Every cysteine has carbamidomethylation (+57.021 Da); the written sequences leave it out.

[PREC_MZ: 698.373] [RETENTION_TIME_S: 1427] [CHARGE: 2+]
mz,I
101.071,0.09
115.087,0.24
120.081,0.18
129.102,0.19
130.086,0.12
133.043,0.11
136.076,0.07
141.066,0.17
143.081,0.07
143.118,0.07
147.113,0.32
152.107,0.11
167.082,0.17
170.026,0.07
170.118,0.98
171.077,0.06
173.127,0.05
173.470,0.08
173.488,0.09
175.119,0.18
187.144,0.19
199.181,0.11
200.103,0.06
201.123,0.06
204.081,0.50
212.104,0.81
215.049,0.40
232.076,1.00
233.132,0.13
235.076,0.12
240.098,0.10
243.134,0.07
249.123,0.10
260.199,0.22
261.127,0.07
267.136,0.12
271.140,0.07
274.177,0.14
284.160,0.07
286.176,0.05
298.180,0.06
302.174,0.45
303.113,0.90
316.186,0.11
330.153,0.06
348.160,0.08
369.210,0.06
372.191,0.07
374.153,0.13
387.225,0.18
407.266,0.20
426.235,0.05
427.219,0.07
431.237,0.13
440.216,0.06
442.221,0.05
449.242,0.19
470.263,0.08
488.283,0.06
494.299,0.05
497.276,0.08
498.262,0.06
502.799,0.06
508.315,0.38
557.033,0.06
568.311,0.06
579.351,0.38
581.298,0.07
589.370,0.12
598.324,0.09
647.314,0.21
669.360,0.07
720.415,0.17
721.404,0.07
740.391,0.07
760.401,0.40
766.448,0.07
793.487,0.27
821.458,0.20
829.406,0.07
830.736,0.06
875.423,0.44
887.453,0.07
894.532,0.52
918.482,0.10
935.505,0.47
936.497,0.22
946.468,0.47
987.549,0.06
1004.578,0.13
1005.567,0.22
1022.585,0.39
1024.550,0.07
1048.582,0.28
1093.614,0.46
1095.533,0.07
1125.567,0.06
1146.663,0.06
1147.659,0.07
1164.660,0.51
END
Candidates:
* ACAAQTK[hydroxyisobutyryl]ATFLK (prob. 0.90)
Modifications: hydroxyisobutyrylation on K7; Calculated mass: 1394.7228 Da; Cleavages seen: 10 of 11; Taxon: Mus musculus; Observed mass: 1394.731 Da; Order not fixed by the main ion series: A1-C2
Matched peaks: {"101.07": "immonium Q", "120.08": "immonium F", "129.10": "y1-H2O", "130.09": "y1-NH3", "133.04": "immonium C(cam)", "147.11": "y1", "204.08": "a2", "232.08": "b2", "260.20": "y2", "271.14": "int. AAQ", "303.11": "b3", "372.19": "int. AAQT", "374.15": "b4", "387.23": "int. TK[hydroxyisobutyryl]A", "407.27": "y3", "502.80": "y8-H2O(2+)", "508.32": "y4", "579.35": "y5", "793.49": "y6", "894.53": "y7", "1004.58": "y8-H2O", "1005.57": "y8-NH3", "1022.59": "y8", "1093.61": "y9", "1146.66": "y10-H2O", "1147.66": "y10-H2O+i", "1164.66": "y10"}

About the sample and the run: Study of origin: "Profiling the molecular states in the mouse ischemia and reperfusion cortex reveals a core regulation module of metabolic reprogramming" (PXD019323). Species of origin: Mus musculus. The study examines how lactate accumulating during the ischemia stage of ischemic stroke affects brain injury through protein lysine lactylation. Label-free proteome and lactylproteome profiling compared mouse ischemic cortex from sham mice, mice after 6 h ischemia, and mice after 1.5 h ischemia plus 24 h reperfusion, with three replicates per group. Peptides were produced with trypsin as the protease. Run on Q Exactive Plus, fragmented with HCD.